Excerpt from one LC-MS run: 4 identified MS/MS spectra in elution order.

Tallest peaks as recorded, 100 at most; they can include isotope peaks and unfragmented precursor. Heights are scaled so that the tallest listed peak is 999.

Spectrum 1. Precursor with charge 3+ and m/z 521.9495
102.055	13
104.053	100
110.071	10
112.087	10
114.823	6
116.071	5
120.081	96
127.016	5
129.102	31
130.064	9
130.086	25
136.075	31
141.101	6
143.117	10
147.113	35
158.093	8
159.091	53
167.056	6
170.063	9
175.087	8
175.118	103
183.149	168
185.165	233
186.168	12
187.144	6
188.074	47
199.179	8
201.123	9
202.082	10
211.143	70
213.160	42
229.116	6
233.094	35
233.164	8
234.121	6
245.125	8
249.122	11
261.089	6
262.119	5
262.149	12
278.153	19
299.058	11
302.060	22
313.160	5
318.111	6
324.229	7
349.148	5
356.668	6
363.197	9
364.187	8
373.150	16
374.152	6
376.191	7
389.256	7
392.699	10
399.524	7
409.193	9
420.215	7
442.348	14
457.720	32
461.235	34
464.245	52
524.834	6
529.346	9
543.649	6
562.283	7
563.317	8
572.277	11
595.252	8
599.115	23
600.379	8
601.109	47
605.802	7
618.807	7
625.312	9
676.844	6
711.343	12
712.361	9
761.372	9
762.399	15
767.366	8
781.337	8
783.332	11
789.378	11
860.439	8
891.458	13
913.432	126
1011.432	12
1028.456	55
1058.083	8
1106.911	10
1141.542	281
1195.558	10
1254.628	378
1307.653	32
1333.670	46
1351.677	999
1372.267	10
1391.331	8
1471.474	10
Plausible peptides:
1) IVPLLDEGAAVTTSR with a sodium ion in place of a proton (+21.982 Da) (unlocalised), probability 90%
Peak assignments: R-NH3 immonium 112.09, y1-NH3 158.09, y1 175.12, int(PL-CO) 183.15, a2 185.17, a2+i 186.17, int(VT) 201.12, int(PL) 211.14, b2 213.16, int(LD) 229.12, y2-NH3 245.13, y2 262.15, int(PLL) 324.23, y3 363.20, y4 464.25, y5 563.32, y12-H2O(2+) 618.81, y9 913.43, y10-NH3 1011.43, y10 1028.46, y11 1141.54, y12 1254.63, y13-H2O 1333.67, y13 1351.68

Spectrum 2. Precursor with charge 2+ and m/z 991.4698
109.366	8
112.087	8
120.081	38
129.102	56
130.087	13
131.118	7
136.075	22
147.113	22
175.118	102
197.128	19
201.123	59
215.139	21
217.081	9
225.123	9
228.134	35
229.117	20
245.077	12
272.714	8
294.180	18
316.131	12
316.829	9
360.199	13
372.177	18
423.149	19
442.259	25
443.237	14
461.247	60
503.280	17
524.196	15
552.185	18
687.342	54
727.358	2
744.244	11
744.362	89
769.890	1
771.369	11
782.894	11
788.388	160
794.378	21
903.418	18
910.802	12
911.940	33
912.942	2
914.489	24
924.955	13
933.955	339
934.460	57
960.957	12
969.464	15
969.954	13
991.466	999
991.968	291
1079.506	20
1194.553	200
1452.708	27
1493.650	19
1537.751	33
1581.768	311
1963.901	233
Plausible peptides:
1) DIGDESILTIDTPETANR plus a sodium ion in place of a proton (+21.982 Da), site not determined, probability 90%
Peak assignments: R-NH3 immonium 112.09, y1 175.12, int(LT-H2O) 197.13, a2 201.12, int(LT) 215.14, int(DT) 217.08, b2 229.12, y3 360.20, y4-H2O 443.24, y4 461.25, a5 524.20, b5 552.19, y6 687.34, y7-NH3 771.37, y7 788.39, y8 903.42, y17-H2O(2+) 924.96, y17(2+) 933.96, y17(2+)+i 934.46, prec(2+) 991.47, prec(2+)+i 991.97, b10 1079.51, b11 1194.55, y14 1581.77

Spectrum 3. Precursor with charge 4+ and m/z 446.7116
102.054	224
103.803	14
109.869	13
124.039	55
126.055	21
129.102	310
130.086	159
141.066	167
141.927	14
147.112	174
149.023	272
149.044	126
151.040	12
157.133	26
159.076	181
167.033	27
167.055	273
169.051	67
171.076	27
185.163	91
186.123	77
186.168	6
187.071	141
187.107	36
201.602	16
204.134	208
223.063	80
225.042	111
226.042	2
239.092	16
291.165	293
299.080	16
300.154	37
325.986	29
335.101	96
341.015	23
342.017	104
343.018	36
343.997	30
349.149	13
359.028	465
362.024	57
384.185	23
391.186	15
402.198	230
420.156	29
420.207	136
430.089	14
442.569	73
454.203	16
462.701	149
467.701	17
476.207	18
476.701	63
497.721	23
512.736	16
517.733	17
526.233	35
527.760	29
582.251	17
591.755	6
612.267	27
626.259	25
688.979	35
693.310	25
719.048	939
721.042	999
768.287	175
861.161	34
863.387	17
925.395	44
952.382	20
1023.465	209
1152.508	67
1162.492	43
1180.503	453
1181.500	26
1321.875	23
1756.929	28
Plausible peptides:
1) GELVDTDALVEALESGK plus a calcium ion in place of two protons (+37.947 Da), site not determined, probability 90%
Peak assignments: E immonium 102.05, y1-H2O 129.10, y1-NH3 130.09, y1 147.11, a2 159.08, y2-H2O 186.12, b2 187.07, y2-NH3 187.11, y4-H2O(2+) 201.60, y2 204.13, y3 291.17, b3 300.15, y4-H2O 402.20, y4 420.21, y13(2+) 693.31, b9 952.38, a11 1152.51, b11-H2O 1162.49, b11 1180.50, b11+i 1181.50

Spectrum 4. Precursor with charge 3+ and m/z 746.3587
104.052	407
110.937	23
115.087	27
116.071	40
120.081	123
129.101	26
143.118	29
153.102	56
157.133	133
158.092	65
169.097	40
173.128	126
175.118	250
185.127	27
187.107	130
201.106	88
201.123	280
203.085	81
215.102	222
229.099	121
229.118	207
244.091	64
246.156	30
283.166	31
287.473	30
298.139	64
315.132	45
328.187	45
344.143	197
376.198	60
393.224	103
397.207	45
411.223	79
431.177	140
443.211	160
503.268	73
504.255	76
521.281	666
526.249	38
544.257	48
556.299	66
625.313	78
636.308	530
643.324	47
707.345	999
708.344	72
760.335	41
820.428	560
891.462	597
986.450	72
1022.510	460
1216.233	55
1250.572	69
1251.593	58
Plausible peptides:
1) VDIDLSIDDPMMALADQFAR via the M+1 peak, probability 99%
Peak assignments: M immonium 104.05, F immonium 120.08, int(AL-CO) 157.13, y1-NH3 158.09, int(LS-CO) 173.13, y1 175.12, int(AL) 185.13, a2 187.11, int(PM-CO) 201.11, int(LS) 201.12, int(MA) 203.09, b2 215.10, int(PM) 229.10, int(DI) 229.12, int(DQ) 244.09, y2 246.16, b3 328.19, int(DID) 344.14, y3-NH3 376.20, y3 393.22, int(SIDD) 431.18, b4 443.21, y4-H2O 503.27, y4-NH3 504.26, y4 521.28, int(PMMAL) 544.26, b5 556.30, b6-H2O 625.31, y5 636.31, b6 643.32, y6 707.35, y6+i 708.34, y7 820.43, y8 891.46, b9 986.45, y9 1022.51

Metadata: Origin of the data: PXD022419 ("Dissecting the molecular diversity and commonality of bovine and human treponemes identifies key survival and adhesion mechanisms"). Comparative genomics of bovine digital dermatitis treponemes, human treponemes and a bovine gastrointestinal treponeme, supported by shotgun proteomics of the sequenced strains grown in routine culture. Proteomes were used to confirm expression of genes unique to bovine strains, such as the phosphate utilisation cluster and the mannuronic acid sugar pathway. Sample details: material: cell pellet. Peptides were produced with trypsin as the protease. The measurements were made on Q Exactive.